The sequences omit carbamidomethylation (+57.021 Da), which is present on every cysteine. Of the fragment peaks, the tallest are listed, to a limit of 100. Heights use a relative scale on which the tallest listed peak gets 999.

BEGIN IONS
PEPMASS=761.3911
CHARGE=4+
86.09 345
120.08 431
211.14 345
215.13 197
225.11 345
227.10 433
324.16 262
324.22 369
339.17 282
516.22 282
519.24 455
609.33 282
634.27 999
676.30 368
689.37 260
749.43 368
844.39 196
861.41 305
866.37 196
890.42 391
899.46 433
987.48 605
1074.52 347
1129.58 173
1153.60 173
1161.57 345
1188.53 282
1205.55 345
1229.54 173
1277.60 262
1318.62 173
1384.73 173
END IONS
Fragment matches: y8 (987.48), b9 (899.46), y7 (890.42), y5 (676.30), y9 (1074.52), immonium L/I (86.09), y10 (1205.55), b3-H2O (339.17), y10-NH3 (1188.53), y11 (1318.62)
Sequence: AREFGAGPLFNQILPLLMSPTLEDQER
ID confidence: probable
Modifications: none
Formula: C136H216N36O41S
Calculated monoisotopic mass: 3041.5644 Da
Share of listed intensity explained: 34%
Protein match: Splicing factor 3B subunit 1 (SF3B1, O75533)
Order taken from the database: A1-L9, F10-L16, T21-L22, E23-R27

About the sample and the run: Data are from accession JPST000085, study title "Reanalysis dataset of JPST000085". The sample was prepared from Homo sapiens. Sample conditions: strain: 585A1 induced pluripotent stem cell line; material: cells. Peptides were produced with trypsin as the protease. The instrument used was TripleTOF 5600.